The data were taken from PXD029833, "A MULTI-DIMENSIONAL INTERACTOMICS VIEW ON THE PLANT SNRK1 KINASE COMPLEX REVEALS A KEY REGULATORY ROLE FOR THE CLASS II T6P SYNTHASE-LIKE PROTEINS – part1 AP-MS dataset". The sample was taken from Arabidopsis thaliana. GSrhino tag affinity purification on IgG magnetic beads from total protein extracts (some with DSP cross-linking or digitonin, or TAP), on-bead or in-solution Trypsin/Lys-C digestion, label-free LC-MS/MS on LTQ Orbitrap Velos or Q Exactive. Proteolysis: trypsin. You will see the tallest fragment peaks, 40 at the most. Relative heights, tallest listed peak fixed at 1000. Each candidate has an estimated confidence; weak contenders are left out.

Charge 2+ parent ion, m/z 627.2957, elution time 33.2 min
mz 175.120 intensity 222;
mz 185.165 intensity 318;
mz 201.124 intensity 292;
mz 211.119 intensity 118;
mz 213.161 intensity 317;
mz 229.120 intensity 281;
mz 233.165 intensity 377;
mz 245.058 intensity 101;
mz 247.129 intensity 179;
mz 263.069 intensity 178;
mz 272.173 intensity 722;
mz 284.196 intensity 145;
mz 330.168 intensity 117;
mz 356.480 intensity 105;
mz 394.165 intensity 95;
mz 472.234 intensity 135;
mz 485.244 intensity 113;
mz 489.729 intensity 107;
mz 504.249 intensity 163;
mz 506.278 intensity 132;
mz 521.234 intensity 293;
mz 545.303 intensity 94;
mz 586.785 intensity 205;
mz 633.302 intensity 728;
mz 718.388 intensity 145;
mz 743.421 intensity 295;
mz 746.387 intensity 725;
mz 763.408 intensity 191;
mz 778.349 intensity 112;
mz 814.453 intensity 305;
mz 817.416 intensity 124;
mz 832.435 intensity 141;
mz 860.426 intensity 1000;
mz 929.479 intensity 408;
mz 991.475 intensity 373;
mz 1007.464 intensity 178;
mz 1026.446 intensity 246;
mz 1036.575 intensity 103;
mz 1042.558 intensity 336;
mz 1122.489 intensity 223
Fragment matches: 247.129 y2; 394.165 y3; 1026.446 y8; 633.302 b5; 746.387 b6; 860.426 b7; 1007.464 b8; 1122.489 b9; 229.120 y2-H2O; 330.168 y3-CH4SO; 211.119 b2-NH3; 718.388 a6; 832.435 a7
Proposed peptide: ARFEELNM(ox)DL
Confidence: very strong
Mods: oxidation on M8
Elemental formula: C53H84N14O19S
Monoisotopic mass: 1252.5758 Da
Backbone bonds with an ion: 6 of 9